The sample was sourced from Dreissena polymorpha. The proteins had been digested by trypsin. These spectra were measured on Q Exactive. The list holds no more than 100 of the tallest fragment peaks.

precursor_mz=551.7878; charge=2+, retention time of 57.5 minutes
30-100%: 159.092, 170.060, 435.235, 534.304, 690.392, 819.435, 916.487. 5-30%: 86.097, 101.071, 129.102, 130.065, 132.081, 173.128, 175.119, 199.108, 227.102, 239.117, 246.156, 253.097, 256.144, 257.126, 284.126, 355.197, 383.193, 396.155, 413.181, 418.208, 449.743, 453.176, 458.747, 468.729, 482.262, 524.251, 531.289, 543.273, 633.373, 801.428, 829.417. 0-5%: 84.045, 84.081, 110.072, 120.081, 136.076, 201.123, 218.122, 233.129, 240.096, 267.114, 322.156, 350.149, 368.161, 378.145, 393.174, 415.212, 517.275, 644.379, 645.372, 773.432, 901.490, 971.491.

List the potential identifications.
WPEGVVPYR
Confidence: firm, 99%

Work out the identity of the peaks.
y6 = 690.392, y8 = 916.487, immonium W = 159.092, y7 = 819.435, y3 = 435.235, y4 = 534.304, y8^2 = 458.747, y3-NH3 = 418.208, internal PE = 227.102, internal PE-CO = 199.108, y1 = 175.119, y5 = 633.373, y7-H2O = 801.428, internal PEGV = 383.193, prec-NH3^2 = 543.273, a2 = 256.144, b3 = 413.181, internal PEG = 284.126, internal PEGVV = 482.262, y8-H2O^2 = 449.743, immonium Y = 136.076, y4-NH3 = 517.275, immonium E-H2O = 84.045